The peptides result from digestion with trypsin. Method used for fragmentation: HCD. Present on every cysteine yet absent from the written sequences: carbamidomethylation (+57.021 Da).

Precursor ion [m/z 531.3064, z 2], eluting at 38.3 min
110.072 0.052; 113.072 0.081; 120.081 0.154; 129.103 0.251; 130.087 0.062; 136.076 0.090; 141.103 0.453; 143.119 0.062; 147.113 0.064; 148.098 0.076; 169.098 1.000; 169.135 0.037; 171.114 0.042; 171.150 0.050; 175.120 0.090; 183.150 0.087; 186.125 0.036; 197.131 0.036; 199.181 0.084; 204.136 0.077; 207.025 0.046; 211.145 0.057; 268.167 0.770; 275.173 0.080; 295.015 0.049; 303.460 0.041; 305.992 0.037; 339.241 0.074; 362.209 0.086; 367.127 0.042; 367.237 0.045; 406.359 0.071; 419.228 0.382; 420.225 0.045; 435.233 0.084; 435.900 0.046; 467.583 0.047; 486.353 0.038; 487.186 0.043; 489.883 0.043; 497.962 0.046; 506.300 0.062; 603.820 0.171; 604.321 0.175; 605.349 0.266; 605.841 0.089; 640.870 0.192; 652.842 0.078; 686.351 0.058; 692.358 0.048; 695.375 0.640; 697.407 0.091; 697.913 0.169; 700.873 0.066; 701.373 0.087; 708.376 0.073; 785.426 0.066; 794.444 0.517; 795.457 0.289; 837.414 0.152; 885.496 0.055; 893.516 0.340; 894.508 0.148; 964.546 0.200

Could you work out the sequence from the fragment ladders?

The precursor at m/z 531.3064 with charge 2+ has a neutral mass of 1060.598 Da.

In the y series, reading runs from the C-terminus and begins at water plus a proton (19.018):
y1 147.113: +128.095 = K
y2 204.136: +57.023 = G
y3 275.173: +71.037 = A
y4 362.209: +87.036 = S
y5 419.228: +57.019 = G
y7 695.375: +276.147 = perhaps L/I + Y (order unknown)
y8 794.444: +99.069 = V
y9 893.516: +99.072 = V
y10 964.546: +71.030 = A
Remaining mass between the last y ion and MH+: 97.06 = P

The b ladder begins at 1.007 (a proton) and is read from the N-terminus:
b2 169.098: +168.091 = perhaps A + P (order unknown)
b3 268.167: +99.069 = V
b4 367.237: +99.070 = V

Sequence with mass gaps: PAVV[276.147]GSAGK.

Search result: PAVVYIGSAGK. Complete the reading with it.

276.147: YI, 276.147 by calculation
Calculated mass 1060.592 Da; observed 1060.598 Da.

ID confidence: 0.99
Peak assignments: 147.113 (y1), 204.136 (y2), 275.173 (y3), 362.209 (y4), 419.228 (y5), 695.375 (y7), 794.444 (y8), 893.516 (y9), 964.546 (y10), 169.098 (b2), 268.167 (b3), 367.237 (b4), 129.103 (y1-18), 130.087 (y1-17), 186.125 (y2-18), 141.103 (a2), 339.241 (a4), 143.119 (internal-AV-28), 171.114 (internal-AV), 136.076 (imm. Y)